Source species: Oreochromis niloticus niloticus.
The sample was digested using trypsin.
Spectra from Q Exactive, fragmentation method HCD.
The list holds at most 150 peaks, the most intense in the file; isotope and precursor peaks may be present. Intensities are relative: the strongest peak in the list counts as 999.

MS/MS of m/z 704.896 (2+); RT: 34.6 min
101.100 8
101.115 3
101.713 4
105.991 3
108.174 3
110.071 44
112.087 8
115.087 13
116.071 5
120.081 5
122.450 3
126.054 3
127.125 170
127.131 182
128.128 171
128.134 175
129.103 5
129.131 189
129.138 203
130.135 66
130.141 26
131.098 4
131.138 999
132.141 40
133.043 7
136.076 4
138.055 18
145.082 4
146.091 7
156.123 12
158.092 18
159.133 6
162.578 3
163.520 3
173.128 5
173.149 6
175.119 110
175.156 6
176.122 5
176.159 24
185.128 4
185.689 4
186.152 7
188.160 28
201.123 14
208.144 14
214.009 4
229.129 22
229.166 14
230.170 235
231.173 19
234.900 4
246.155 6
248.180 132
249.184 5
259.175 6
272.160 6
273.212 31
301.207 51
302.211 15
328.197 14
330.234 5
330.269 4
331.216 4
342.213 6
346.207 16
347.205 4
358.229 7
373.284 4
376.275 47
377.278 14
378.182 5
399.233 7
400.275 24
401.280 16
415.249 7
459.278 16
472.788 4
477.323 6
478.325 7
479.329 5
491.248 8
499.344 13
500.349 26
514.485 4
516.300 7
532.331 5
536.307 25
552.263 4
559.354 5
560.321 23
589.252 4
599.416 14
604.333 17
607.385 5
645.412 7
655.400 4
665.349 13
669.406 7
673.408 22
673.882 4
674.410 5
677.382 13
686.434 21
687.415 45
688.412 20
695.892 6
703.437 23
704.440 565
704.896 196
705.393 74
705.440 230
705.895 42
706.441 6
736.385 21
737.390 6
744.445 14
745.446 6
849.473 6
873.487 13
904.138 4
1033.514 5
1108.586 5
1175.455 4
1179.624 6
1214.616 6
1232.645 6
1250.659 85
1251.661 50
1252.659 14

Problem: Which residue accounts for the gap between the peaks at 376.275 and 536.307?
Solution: Difference 160.032, in line with cysteine (C) with carbamidomethylation (residue mass 160.031).

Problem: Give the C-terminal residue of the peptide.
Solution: Lysine (K)

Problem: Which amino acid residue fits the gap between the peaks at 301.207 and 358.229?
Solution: gap=57.022; residue=glycine (G); residue mass=57.021

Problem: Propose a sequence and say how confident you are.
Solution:
1) (+229.16)-AGTTLAEC(+57.02)K(+229.16) - very high, 99%

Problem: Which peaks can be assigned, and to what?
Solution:
131.138  reporter ion
230.170  tag ion
129.138  reporter ion
704.896  parent^2+
129.131  reporter ion
127.131  reporter ion
128.134  reporter ion
128.128  reporter ion
127.125  reporter ion
705.393  parent^2+ 13C
130.135  reporter ion
301.207  b1
376.275  y1
705.895  parent^2+ 13C2
132.141  reporter ion 13C
273.212  a1
130.141  reporter ion
536.307  y2
560.321  b4
673.408  b5
736.385  y4
231.173  tag ion 13C
459.278  b3
302.211  b1 13C
377.278  y1 13C
744.445  b6
665.349  y3
873.487  b7
133.043  imm C(cam)
358.229  b2
645.412  a5
849.473  y5
695.892  parent-H2O^2+
737.390  y4 13C
745.446  b6 13C
1108.586  y8
1033.514  b8
674.410  b5 13C
532.331  a4
330.234  a2
655.400  b5-H2O

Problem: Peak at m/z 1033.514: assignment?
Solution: The ion observed at m/z 1033.514 is b8. It represents the first 8 residues (AGTTLAEC), charge 1+.

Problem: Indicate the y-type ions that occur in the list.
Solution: y1, y2, y3, y4, y5 and y8.

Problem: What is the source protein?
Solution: Probable imidazolonepropionase (AMDHD1, I3KMY6), residues 149 to 157.